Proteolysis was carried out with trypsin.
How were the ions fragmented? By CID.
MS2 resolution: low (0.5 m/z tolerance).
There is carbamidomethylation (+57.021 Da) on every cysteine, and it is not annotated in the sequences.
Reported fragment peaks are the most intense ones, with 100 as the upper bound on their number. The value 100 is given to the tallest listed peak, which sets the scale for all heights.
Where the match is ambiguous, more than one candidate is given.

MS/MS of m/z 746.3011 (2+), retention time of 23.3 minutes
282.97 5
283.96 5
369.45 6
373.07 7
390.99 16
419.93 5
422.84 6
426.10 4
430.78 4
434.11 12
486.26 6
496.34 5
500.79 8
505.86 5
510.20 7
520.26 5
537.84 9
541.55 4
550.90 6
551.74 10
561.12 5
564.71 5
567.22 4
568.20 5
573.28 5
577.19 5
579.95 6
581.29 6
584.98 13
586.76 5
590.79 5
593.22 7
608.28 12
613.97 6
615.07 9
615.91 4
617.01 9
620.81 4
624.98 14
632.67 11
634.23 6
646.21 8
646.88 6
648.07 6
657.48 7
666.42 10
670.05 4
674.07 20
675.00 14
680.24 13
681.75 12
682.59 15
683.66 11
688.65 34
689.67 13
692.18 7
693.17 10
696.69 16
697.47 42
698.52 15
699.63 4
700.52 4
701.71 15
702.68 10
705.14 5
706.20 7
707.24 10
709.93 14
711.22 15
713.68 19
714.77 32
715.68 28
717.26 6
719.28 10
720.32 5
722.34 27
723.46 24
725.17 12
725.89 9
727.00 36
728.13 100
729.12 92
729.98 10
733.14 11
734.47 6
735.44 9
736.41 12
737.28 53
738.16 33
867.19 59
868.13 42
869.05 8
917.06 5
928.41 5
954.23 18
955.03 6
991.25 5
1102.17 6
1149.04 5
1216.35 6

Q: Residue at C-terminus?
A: R, that is, arginine.

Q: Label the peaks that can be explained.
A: 867.19 y8 | 737.28 precursor-H2O²⁺ | 868.13 y8 isotope | 688.65 y12²⁺ | 954.23 y9 | 390.99 b3 | 624.98 b5 | 584.98 y5 | 434.11 y8²⁺ | 537.84 b4 | 373.07 b3-H2O | 1216.35 y11 | 955.03 y9 isotope | 568.20 y5-NH3 | 567.22 y5-H2O

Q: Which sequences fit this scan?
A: DCDFSPGQSEGHR (confidence 0.99)

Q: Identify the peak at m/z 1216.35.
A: m/z 1216.35 is labelled y11, which refers to the last 11 residues (DFSPGQSEGHR), charge 1+.

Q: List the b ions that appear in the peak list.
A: b3, b4 and b5.